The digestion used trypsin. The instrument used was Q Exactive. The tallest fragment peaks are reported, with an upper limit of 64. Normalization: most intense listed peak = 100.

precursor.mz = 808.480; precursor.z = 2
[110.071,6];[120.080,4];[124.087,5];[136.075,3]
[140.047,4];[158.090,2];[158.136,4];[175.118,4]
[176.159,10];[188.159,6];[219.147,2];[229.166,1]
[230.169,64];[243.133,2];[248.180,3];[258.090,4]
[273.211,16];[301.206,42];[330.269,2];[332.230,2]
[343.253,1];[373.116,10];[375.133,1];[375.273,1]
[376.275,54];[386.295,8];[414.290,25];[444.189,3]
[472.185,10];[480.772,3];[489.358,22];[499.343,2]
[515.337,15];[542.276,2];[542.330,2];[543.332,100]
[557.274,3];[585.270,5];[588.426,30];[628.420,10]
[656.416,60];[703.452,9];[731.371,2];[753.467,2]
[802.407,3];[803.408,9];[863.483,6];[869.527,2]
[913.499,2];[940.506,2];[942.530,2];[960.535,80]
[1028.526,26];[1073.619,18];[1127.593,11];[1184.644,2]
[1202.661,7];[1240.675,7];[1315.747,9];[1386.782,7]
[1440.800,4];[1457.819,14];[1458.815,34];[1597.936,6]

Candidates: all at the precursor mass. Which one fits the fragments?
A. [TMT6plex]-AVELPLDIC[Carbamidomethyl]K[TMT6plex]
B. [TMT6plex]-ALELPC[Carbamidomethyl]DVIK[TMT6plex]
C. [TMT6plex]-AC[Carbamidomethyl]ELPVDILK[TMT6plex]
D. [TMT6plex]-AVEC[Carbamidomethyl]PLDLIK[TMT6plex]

Choice B, [TMT6plex]-ALELPC[Carbamidomethyl]DVIK[TMT6plex]. Count of matched b and y ions: 4 for A, 19 for B, 6 for C and 6 for D.

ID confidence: almost certain
Fragment matches: tag ion 230.17 | int. LE 243.13 | int. PC[Carbamidomethyl] 258.09 | a1 273.21 | b1 301.21 | int. PC[Carbamidomethyl]D 373.12 | int. C[Carbamidomethyl]DV 375.13 | y1 376.28 | a2 386.30 | b2 414.29 | int. PC[Carbamidomethyl]DV 472.19 | y6^2+ 480.77 | y2 489.36 | a3 515.34 | b3 543.33 | int. PC[Carbamidomethyl]DVI 585.27 | y3 588.43 | a4 628.42 | b4 656.42 | y4 703.45 | b5 753.47 | y5 863.48 | b6 913.50 | y6-H2O 942.53 | y6 960.54 | b7 1028.53 | y7 1073.62 | b8 1127.59 | y8-H2O 1184.64 | y8 1202.66 | b9 1240.68 | y9 1315.75